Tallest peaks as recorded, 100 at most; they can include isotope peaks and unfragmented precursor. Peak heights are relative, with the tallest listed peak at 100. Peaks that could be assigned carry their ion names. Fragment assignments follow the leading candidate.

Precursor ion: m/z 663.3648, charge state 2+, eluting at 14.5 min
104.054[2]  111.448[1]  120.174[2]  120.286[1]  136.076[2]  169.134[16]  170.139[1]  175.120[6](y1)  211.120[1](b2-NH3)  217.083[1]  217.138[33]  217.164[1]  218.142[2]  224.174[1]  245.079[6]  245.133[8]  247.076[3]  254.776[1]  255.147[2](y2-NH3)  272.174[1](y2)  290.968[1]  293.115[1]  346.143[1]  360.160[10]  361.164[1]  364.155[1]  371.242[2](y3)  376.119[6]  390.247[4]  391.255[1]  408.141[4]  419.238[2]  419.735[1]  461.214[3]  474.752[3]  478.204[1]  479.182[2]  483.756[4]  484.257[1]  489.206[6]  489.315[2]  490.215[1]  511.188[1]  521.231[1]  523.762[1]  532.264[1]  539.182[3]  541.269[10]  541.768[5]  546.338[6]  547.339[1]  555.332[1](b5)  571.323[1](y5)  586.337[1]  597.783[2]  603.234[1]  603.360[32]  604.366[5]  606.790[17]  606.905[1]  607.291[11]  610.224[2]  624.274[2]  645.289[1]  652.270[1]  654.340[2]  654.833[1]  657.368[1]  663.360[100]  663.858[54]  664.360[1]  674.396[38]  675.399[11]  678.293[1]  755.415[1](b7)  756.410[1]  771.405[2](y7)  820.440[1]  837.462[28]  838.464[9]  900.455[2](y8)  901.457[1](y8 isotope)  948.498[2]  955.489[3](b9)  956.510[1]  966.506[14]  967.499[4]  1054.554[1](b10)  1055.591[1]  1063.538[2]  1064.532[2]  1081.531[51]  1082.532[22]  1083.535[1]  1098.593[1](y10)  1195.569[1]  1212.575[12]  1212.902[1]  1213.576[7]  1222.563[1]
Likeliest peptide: ARVVEAEAEVPR (99%)
PTMs: none
Formula: C56H96N18O19
Calculated mass: 1324.7099 Da
Precursor error: +3.9 ppm
Explained intensity: 4%
Backbone bonds with an ion: 7 of 11
Observed mass: 1324.715 Da

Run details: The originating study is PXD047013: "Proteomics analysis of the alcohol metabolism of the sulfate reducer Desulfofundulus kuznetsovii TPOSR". Origin (species): Desulfofundulus sp. TPOSR. The digest was prepared with trypsin. Peptides were fragmented with HCD and the spectra were recorded on Orbitrap Exploris 480.